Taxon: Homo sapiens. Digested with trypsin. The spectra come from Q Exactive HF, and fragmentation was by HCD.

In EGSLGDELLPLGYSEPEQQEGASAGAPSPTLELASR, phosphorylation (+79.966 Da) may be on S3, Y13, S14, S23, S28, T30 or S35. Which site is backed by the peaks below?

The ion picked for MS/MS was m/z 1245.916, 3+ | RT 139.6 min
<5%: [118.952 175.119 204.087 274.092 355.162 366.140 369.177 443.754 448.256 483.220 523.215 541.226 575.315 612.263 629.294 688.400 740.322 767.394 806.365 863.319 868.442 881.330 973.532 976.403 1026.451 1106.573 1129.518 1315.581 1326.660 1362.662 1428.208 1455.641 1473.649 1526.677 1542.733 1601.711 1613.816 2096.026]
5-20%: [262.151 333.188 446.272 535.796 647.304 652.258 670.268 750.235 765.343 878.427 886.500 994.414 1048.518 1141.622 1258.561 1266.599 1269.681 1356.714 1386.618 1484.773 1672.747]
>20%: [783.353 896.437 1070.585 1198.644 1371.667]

b9 at 994.414, y25^2 at 1266.599 and y27^2 at 1371.667: consistent with S3, not with Y13. b9 at 994.414, y25^2 at 1266.599 and y27^2 at 1371.667 will fit S3 but will not fit S14. y21^2 at 1048.518, y14 at 1356.714 and y27^2 at 1371.667 can be explained by S3 but not by S23. The location is S3: EGS[+79.9663]LGDELLPLGYSEPEQQEGASAGAPSPTLELASR.

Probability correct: 0.99
Fragment annotation:
| m/z | ion |
|---|---|
| 175.119 | y1 |
| 262.151 | y2 |
| 333.188 | y3 |
| 355.162 | int. PEQ |
| 369.177 | b4-H3PO4 |
| 443.754 | y8^2 |
| 446.272 | y4 |
| 483.220 | int. PEQQ |
| 535.796 | y10^2 |
| 541.226 | b6-H3PO4 |
| 575.315 | y5 |
| 612.263 | int. PEQQE |
| 647.304 | int. PLGYSE |
| 670.268 | b7-H3PO4 |
| 688.400 | y6 |
| 750.235 | b7-H2O |
| 783.353 | b8-H3PO4 |
| 863.319 | b8-H2O |
| 881.330 | b8 |
| 886.500 | y8 |
| 896.437 | b9-H3PO4 |
| 973.532 | y9 |
| 976.403 | b9-H2O |
| 994.414 | b9 |
| 1048.518 | y21^2 |
| 1070.585 | y10 |
| 1106.573 | b11-H3PO4 |
| 1141.622 | y11 |
| 1198.644 | y12 |
| 1266.599 | y25^2 |
| 1269.681 | y13 |
| 1326.660 | b13-H3PO4 |
| 1356.714 | y14 |
| 1362.662 | y27-H2O^2 |
| 1371.667 | y27^2 |
| 1428.208 | y28^2 |
| 1484.773 | y16 |
| 1542.733 | b15-H3PO4 |
| 1613.816 | y17 |
| 2096.026 | y21 |